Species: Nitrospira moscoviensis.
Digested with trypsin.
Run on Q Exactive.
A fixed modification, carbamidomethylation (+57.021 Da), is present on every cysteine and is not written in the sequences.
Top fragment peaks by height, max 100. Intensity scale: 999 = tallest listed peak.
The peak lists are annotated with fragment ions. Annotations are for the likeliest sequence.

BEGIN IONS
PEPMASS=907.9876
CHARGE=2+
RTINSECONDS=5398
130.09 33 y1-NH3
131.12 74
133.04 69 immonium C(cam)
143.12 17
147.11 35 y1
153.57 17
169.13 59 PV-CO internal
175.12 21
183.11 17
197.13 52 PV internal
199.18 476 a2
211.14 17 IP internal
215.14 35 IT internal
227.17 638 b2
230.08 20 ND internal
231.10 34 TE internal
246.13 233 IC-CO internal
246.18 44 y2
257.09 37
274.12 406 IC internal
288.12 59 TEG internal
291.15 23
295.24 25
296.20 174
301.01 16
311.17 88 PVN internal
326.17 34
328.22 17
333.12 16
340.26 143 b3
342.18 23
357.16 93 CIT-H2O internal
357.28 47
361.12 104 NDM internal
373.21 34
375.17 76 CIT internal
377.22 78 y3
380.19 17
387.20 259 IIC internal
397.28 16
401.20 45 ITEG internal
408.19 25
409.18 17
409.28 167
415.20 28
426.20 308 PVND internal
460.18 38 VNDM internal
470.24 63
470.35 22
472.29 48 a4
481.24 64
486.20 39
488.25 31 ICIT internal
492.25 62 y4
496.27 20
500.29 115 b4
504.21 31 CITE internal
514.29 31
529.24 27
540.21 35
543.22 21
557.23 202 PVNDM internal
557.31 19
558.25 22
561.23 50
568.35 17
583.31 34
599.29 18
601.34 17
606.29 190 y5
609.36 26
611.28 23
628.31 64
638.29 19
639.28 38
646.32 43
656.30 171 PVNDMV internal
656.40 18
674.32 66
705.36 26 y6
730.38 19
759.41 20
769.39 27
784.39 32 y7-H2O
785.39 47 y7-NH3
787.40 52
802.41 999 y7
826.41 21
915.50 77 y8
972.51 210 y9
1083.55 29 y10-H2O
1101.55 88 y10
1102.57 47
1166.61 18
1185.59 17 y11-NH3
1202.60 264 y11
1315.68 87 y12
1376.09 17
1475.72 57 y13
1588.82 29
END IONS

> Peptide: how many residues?
Number of residues: 16.

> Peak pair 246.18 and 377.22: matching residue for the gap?
They sit 131.04 apart, and that matches methionine (M) (residue mass 131.04).

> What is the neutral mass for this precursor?
It is 1813.961 Da, since (m/z − 1.00728) × 2 gives that value.

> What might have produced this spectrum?
LIICITEGIPVNDMVK (confidence 0.99)

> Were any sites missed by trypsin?
Missed cleavages: none.

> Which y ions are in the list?
y1, y2, y3, y4, y5, y6, y7, y8, y9, y10, y11, y12 and y13.